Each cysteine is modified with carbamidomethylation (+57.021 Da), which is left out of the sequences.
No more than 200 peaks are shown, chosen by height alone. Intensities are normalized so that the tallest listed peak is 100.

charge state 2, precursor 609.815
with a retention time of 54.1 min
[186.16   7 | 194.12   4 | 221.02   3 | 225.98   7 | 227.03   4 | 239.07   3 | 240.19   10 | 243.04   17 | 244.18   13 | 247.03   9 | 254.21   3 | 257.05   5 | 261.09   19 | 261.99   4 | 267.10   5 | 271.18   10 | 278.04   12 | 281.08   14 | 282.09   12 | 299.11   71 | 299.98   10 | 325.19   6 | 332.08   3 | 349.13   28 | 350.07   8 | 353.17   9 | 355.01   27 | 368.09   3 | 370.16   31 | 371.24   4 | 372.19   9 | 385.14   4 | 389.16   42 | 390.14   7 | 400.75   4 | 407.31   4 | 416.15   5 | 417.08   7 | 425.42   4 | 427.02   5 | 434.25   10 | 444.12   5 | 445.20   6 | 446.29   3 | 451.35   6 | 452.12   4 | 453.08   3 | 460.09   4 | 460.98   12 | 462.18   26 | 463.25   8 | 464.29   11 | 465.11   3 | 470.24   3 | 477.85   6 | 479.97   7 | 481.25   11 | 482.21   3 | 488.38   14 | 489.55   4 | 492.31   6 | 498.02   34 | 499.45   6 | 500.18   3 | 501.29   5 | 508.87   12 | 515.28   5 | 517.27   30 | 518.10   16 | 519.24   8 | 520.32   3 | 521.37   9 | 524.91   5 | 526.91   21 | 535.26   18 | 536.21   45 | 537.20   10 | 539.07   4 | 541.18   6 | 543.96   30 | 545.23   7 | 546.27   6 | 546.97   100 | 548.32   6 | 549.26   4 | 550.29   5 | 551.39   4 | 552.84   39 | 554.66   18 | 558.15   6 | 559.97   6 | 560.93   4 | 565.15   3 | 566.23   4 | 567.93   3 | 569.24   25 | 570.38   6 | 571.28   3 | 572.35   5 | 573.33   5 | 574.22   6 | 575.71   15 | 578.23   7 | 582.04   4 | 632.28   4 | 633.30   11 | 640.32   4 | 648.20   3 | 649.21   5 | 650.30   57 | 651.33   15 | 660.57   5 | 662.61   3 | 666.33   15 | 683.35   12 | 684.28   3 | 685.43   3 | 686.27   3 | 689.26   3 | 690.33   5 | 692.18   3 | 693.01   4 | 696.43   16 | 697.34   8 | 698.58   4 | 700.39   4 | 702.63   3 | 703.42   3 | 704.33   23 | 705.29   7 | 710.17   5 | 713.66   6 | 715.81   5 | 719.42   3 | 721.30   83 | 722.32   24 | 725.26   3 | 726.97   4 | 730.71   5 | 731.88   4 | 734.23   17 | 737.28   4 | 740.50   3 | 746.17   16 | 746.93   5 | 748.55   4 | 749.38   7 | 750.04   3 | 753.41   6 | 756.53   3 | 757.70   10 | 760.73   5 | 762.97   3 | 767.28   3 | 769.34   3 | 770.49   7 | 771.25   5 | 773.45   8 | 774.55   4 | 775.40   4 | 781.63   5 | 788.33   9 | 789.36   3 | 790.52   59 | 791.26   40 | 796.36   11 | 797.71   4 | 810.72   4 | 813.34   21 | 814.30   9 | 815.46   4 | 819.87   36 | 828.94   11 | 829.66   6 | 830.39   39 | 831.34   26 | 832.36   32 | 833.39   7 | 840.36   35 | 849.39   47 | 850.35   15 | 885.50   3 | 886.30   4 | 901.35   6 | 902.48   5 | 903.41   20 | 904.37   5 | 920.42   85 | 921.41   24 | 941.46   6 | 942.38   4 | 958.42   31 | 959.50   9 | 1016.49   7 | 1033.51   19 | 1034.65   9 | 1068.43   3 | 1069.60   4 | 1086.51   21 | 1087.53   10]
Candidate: NALAQANFKQN [99%]
Modified residues: none | Calculated monoisotopic mass: 1217.6153 Da | Explained intensity: 42% | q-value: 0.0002 | Protein match: Cystathionine beta-lyase (str3, O94350) | Order not shown by the fragments: none
Labelled peaks: 261.09 (y2), 389.16 (y3), 536.21 (y4), 650.30 (y5), 721.30 (y6), 849.39 (y7), 920.42 (y8), 1033.51 (y9), 517.27 (y9++), 552.84 (y10++), 299.11 (b3), 370.16 (b4), 569.24 (b6), 683.35 (b7), 830.39 (b8), 958.42 (b9), 1086.51 (b10), 243.04 (y2-H2O), 704.33 (y6-NH3), 903.41 (y8-NH3), 281.08 (b3-H2O), 353.17 (b4-NH3), 813.34 (b8-NH3), 941.46 (b9-NH3), 271.18 (a3), 390.14 (y3 13C), 537.20 (y4 13C), 570.38 (b6 13C), 651.33 (y5 13C), 684.28 (b7 13C), 705.29 (y6-NH3 13C), 722.32 (y6 13C), 814.30 (b8-NH3 13C), 831.34 (b8 13C), 850.35 (y7 13C), 904.37 (y8-NH3 13C), 921.41 (y8 13C), 942.38 (b9-NH3 13C), 959.50 (b9 13C), 1034.65 (y9 13C)

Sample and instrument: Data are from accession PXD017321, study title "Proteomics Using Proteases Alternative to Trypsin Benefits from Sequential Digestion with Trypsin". organism=Schizosaccharomyces pombe OY26. Recorded for this sample: strain: oy26; material: whole cell lysate; extract: in-gel digest with GluC. Enzyme used for proteolysis: Glu-C. Data were collected with CID fragmentation on LTQ Orbitrap Elite. Fragment masses are of low resolution, good to about 0.5 m/z.